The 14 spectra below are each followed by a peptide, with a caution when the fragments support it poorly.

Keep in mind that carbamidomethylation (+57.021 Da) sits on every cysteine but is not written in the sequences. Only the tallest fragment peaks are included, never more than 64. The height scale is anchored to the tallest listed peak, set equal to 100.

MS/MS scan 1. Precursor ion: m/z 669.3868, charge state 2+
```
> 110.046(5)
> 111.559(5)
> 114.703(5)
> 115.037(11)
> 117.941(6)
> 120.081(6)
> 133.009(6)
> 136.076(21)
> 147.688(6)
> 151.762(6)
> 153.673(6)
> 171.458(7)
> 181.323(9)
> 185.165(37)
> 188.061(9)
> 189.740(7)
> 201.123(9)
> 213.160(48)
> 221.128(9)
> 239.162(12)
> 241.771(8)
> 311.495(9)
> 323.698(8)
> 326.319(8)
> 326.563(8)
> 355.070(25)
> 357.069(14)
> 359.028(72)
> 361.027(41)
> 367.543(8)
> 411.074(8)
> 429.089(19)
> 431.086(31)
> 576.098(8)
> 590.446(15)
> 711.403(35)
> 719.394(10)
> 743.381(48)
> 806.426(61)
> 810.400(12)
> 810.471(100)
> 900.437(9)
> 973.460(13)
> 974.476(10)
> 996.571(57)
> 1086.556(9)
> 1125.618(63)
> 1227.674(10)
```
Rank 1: VLESVVADLLNR(+10.01) (moderate, 65%)
Assignments: 185.165: a2+, 213.160: b2+, 711.403: y6+, 810.471: y7+, 996.571: y9+, 1125.618: y10+

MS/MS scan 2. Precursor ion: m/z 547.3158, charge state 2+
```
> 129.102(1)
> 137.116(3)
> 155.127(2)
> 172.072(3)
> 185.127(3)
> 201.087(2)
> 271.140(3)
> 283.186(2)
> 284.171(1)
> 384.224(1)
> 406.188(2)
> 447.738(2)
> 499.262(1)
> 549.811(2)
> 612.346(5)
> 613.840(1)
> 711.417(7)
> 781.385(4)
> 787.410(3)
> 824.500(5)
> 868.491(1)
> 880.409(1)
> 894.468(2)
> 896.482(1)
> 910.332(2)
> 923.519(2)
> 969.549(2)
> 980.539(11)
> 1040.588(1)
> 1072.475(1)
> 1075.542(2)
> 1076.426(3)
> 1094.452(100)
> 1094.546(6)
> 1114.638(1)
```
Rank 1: IGK(+8.01)ENFIEK(+8.01) (moderate, 80%)
Assignments: 137.116: y1-H2O+, 155.127: y1+, 284.171: y2+, 787.410: y6+, 923.519: y7+, 980.539: y8+

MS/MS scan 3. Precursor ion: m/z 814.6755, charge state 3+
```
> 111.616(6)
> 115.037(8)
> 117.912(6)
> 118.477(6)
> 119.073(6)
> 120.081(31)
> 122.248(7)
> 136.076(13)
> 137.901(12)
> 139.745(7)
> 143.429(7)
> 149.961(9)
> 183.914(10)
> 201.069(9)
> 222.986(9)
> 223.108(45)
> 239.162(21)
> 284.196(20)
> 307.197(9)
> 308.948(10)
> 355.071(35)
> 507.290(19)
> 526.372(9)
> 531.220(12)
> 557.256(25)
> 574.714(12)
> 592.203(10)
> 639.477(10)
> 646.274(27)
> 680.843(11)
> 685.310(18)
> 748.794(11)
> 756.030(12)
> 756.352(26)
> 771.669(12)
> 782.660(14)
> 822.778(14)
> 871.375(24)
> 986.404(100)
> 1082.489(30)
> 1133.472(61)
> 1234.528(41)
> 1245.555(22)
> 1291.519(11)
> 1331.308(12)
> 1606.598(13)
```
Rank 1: SYNQEHSQSFTFDDAQQEDR(+10.01) (high, 90%)
Backbone bonds with an ion: 8 of 19
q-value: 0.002
Taxon: Homo sapiens
Assignments: 120.081: F immonium, 136.076: Y immonium, 223.108: a2+, 531.220: b9++, 557.256: y4+, 646.274: b11-H2O++, 685.310: y5+, 756.352: y6+, 871.375: y7+, 986.404: y8+, 1133.472: y9+, 1234.528: y10+, 1291.519: b11-H2O+

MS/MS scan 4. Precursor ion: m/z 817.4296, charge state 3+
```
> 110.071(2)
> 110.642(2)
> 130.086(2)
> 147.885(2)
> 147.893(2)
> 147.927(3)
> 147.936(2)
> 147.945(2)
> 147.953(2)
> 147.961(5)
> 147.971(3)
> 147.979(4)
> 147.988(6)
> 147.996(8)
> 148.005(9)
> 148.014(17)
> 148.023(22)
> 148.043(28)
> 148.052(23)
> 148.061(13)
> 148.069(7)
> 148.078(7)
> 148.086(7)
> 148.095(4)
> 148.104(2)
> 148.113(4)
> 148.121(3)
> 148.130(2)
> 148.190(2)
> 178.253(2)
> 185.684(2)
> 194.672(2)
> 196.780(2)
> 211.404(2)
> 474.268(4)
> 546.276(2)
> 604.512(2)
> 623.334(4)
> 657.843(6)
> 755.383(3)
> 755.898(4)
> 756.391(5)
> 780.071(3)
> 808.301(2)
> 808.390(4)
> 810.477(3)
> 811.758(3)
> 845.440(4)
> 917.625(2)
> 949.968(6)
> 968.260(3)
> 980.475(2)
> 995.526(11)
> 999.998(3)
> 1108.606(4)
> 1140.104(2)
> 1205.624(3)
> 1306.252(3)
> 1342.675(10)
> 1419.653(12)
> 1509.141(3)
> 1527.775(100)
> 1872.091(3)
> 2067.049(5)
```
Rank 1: LAAQENR(+10.01)PVTDHLDEQAVQGLK(+8.01) (low, 60%)
Assignments: 110.071: H immonium, 623.334: y11++, 811.758: precursor-NH3+++, 949.968: b17++, 995.526: y9+, 1108.606: y10+, 1205.624: b11+, 1342.675: b12+, 2067.049: y18+

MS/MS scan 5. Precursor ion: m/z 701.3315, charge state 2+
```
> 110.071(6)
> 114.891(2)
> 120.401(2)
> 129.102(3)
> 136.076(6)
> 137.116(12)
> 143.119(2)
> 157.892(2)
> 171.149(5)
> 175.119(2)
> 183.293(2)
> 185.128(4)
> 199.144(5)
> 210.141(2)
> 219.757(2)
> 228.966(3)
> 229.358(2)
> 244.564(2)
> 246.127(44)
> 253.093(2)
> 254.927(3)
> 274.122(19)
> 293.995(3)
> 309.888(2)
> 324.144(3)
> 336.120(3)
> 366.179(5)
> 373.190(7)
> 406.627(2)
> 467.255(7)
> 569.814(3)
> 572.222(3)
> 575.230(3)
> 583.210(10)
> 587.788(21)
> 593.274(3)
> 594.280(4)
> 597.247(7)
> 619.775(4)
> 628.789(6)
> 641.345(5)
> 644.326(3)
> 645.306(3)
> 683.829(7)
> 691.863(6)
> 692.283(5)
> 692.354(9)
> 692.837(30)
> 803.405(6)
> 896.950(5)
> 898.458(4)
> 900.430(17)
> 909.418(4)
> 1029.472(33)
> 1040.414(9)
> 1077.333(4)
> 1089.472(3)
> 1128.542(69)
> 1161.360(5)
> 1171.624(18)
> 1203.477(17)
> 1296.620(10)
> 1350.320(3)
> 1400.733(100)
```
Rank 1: CIVETENLEER(+10.01) (very low, 35%)
Assignments: 185.128: y1+, 246.127: a2+, 274.122: b2+, 373.190: b3+, 900.430: y7+, 1029.472: y8+, 1128.542: y9+

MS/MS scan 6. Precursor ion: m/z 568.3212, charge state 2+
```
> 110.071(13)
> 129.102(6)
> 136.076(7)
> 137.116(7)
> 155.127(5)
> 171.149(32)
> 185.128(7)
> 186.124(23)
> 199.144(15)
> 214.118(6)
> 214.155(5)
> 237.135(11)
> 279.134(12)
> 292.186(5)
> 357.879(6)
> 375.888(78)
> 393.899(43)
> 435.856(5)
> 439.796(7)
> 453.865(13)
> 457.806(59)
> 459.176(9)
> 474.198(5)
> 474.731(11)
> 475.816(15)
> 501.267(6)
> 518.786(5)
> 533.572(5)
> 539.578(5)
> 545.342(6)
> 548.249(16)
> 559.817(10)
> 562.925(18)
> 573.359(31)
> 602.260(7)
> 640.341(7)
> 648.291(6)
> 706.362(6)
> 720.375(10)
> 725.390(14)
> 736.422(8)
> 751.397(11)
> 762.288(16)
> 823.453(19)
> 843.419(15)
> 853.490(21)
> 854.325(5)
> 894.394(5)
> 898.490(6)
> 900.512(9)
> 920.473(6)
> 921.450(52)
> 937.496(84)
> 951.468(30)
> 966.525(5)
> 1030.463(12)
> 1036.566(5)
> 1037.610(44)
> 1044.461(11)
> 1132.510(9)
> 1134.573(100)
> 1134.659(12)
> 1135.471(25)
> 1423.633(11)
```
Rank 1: VVNSYPLAHK(+8.01) (very high, 99%)
Backbone bonds with an ion: 7 of 9
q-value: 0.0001
Taxon: Homo sapiens
Assignments: 110.071: H immonium, 136.076: Y immonium, 137.116: y1-H2O+, 155.127: y1+, 171.149: a2+, 199.144: b2+, 292.186: y2+, 518.786: y9++, 573.359: y5+, 736.422: y6+, 823.453: y7+, 920.473: y8-NH3+, 937.496: y8+, 1036.566: y9+

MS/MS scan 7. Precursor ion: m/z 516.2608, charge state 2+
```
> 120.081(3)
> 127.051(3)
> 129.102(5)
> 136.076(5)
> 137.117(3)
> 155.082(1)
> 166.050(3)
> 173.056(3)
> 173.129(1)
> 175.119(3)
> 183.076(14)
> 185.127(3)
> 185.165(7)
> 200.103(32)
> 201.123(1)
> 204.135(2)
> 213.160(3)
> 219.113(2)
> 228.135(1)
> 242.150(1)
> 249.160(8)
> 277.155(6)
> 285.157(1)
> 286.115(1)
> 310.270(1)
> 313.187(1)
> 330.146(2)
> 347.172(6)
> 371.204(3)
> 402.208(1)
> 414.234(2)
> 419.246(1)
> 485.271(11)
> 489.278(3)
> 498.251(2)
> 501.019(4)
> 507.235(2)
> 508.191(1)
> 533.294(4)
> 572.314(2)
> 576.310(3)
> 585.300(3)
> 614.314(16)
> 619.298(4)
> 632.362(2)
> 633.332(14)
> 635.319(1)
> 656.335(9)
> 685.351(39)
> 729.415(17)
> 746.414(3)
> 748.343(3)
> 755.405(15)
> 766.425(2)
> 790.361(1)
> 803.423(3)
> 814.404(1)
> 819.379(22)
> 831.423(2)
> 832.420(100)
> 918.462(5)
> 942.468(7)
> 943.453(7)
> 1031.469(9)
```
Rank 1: AQFAEATQR(+10.01) (very high, 99%)
Backbone bonds with an ion: 7 of 8
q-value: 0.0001
Taxon: Homo sapiens
Assignments: 120.081: F immonium, 183.076: b2-NH3+, 185.127: y1+, 200.103: b2+, 219.113: internal FA, 313.187: y2+, 330.146: b3-NH3+, 347.172: b3+, 414.234: y3+, 485.271: y4+, 614.314: y5+, 685.351: y6+, 814.404: y7-H2O+, 832.420: y7+, 942.468: y8-H2O+, 943.453: y8-NH3+

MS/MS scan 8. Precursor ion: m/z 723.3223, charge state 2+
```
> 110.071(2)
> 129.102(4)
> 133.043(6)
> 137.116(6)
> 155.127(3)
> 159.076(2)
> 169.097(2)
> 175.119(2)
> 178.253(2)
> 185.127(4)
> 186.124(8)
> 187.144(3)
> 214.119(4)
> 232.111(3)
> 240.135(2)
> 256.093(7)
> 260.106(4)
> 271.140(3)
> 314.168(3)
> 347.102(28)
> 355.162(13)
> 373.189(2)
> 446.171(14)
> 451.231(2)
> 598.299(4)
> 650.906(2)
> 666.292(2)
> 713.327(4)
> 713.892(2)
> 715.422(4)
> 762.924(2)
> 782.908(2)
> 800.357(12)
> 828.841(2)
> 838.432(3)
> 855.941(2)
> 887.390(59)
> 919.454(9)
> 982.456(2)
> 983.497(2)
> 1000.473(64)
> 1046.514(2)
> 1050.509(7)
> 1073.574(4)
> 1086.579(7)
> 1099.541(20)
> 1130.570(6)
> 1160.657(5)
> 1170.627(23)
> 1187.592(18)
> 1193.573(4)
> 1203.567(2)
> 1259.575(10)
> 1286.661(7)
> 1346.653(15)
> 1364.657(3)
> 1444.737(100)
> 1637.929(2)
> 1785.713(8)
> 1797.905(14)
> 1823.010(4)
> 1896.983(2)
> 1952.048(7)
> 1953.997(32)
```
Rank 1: DACVISSDFHER(+10.01) (very high, 99%)
Backbone bonds with an ion: 10 of 11
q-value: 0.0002
Taxon: Homo sapiens
Assignments: 110.071: H immonium, 133.043: C(cam) immonium, 159.076: a2+, 185.127: y1+, 314.168: y2+, 347.102: b3+, 373.189: internal CVI, 446.171: b4+, 451.231: y3+, 598.299: y4+, 713.327: y5+, 800.357: y6+, 887.390: y7+, 982.456: y8-H2O+, 1000.473: y8+, 1099.541: y9+, 1259.575: y10+

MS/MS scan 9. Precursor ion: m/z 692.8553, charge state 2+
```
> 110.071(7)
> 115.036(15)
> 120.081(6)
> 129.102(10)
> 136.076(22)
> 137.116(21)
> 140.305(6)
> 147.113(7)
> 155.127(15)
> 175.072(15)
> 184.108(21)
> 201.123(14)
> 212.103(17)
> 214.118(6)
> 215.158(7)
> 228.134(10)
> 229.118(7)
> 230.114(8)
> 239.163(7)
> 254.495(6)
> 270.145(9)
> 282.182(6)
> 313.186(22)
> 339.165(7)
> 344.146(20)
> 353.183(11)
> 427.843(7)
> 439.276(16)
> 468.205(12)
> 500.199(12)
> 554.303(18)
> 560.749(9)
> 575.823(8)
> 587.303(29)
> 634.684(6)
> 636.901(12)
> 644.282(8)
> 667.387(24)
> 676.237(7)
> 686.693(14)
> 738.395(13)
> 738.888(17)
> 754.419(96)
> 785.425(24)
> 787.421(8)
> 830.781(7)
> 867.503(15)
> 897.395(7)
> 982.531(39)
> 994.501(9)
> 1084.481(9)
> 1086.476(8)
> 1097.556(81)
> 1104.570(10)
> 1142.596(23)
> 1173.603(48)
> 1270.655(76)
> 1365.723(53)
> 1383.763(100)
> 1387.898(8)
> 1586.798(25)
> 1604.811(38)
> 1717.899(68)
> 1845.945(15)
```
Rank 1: SSLDDLSIDGQVK(+8.01) (very high, 99%)
Backbone bonds with an ion: 9 of 12
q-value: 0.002
Taxon: Homo sapiens
Assignments: 137.116: y1-H2O+, 155.127: y1+, 175.072: b2+, 270.145: b3-H2O+, 344.146: internal LDD, 439.276: y4+, 500.199: b5-H2O+, 554.303: y5+, 667.387: y6+, 754.419: y7+, 867.503: y8+, 982.531: y9+, 1097.556: y10+

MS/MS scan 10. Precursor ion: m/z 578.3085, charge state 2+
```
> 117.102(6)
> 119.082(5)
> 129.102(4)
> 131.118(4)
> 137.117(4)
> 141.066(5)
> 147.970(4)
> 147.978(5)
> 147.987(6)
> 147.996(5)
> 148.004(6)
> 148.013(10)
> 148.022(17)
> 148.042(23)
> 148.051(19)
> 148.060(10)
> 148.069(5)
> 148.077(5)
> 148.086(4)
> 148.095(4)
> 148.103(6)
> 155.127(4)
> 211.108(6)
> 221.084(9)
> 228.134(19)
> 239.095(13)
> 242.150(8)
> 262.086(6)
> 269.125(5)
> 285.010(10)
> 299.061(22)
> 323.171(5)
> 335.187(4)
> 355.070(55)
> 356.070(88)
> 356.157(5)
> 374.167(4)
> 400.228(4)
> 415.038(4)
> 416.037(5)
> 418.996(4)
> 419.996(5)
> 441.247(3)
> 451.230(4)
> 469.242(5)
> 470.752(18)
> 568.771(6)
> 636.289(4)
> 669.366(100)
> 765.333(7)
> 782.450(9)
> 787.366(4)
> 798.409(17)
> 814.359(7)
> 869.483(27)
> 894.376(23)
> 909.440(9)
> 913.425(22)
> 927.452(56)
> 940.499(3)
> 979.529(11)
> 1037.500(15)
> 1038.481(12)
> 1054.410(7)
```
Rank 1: GTQSLPTASASK(+8.01) (high, 90%)
Backbone bonds with an ion: 5 of 11
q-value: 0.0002
Taxon: Homo sapiens
Assignments: 137.117: y1-H2O+, 141.066: b2-H2O+, 155.127: y1+, 269.125: b3-H2O+, 335.187: y7++, 356.157: b4-H2O+, 374.167: b4+, 400.228: y4+, 469.242: b5-H2O+, 669.366: y7+, 782.450: y8+, 869.483: y9+, 979.529: y10-H2O+

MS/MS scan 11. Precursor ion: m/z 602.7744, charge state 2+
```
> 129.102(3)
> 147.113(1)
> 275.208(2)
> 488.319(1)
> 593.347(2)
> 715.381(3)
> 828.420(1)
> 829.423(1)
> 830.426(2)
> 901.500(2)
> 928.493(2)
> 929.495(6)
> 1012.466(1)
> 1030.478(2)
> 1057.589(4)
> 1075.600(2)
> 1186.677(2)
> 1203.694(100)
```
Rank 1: SSSDTNESEIK(+8.01) (low, 60%)
Assignments: 828.420: y7+, 829.423: y7+ isotope, 1012.466: y9-H2O+, 1030.478: y9+

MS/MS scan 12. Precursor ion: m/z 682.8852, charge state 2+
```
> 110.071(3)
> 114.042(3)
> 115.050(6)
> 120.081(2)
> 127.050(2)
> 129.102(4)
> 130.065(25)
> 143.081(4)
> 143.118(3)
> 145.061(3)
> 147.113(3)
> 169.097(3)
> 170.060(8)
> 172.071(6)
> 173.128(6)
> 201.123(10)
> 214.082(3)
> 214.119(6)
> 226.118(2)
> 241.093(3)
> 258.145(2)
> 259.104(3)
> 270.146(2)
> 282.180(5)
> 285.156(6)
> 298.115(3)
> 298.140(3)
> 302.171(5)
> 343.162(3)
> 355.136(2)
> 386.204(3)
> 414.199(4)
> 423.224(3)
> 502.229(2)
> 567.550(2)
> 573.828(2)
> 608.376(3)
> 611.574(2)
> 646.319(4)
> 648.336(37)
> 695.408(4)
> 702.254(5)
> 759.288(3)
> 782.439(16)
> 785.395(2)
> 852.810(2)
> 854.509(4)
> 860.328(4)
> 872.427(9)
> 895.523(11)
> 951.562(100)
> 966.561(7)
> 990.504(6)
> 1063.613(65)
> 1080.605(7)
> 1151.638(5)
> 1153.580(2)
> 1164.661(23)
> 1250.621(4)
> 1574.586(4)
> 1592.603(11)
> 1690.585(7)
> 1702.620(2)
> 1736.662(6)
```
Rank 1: TVTPALSSNVLPR(+10.01) (high, 90%)
Backbone bonds with an ion: 8 of 12
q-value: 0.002
Taxon: Homo sapiens
Assignments: 173.128: a2+, 201.123: b2+, 270.146: internal TPA, 282.180: y2+, 302.171: b3+, 573.828: y11-H2O++, 608.376: y5+, 695.408: y6+, 782.439: y7+, 895.523: y8+, 966.561: y9+, 1063.613: y10+, 1164.661: y11+

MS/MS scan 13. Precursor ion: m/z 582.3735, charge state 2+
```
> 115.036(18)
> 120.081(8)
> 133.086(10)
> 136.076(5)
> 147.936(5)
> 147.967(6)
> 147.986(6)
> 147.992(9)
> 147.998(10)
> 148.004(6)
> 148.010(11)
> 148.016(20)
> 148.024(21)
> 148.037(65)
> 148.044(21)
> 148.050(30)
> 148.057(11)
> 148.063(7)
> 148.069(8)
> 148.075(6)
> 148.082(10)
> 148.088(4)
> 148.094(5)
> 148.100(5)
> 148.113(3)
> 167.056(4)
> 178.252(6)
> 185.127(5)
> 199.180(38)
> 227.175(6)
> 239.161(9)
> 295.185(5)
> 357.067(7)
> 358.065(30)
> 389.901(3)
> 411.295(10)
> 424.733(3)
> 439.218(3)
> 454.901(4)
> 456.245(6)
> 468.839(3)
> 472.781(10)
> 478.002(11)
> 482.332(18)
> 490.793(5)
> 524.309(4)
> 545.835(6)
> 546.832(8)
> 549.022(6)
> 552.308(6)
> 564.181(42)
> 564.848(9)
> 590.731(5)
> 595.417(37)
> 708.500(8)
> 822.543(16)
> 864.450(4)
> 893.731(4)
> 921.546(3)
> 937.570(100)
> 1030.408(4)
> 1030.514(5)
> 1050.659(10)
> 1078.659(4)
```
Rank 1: LLDNLLALIR(+10.01) (very high, 99%)
Backbone bonds with an ion: 8 of 9
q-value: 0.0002
Taxon: Homo sapiens
Assignments: 185.127: y1+, 199.180: a2+, 227.175: b2+, 411.295: y3+, 439.218: b4-NH3+, 456.245: b4+, 482.332: y4+, 552.308: b5-NH3+, 595.417: y5+, 708.500: y6+, 822.543: y7+, 937.570: y8+, 1050.659: y9+

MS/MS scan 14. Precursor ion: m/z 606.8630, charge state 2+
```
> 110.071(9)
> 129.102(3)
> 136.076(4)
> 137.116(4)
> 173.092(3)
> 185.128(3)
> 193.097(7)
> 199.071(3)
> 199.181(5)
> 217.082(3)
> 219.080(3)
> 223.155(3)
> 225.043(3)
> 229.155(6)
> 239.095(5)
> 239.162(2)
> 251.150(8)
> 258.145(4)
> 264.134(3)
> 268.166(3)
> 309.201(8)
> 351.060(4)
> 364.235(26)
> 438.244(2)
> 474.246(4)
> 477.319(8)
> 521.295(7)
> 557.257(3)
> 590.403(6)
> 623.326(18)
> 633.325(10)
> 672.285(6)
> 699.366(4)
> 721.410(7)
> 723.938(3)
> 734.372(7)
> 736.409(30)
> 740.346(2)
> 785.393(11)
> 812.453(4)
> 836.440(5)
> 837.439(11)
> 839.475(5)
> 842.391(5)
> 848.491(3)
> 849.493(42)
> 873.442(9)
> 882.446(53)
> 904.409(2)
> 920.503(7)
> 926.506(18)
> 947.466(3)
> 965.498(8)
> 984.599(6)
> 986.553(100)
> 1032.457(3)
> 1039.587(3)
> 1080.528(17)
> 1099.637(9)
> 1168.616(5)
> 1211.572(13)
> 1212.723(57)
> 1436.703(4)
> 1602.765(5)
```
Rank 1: ILHLLGQEGPK(+8.01) (very high, 99%)
Backbone bonds with an ion: 7 of 10
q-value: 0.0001
Taxon: Homo sapiens
Assignments: 110.071: H immonium, 137.116: y1-H2O+, 199.181: a2+, 223.155: internal LH-CO, 251.150: internal LH, 309.201: y3+, 364.235: b3+, 438.244: y4+, 477.319: b4+, 521.295: b10-NH3++, 590.403: b5+, 623.326: y6+, 736.409: y7+, 849.493: y8+, 986.553: y9+, 1099.637: y10+, 1212.723: precursor+

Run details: The analysed material came from Homo sapiens. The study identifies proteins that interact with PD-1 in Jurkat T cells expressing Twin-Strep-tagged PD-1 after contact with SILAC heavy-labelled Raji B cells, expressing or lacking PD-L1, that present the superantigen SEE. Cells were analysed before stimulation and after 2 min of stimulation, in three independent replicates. Jurkat-PD-1-OST cells mixed with SILAC heavy (Lys8/Arg10) Raji cells plus SEE, lysed in n-dodecyl-β-maltoside, Strep-Tactin affinity purification, trypsin digestion; Orbitrap Fusion Lumos HCD data-dependent acquisition. The digesting enzyme was trypsin. Analysis was carried out on Orbitrap Fusion Lumos. Fragment peaks have been charge-reduced to 1+ wherever their charge could be determined.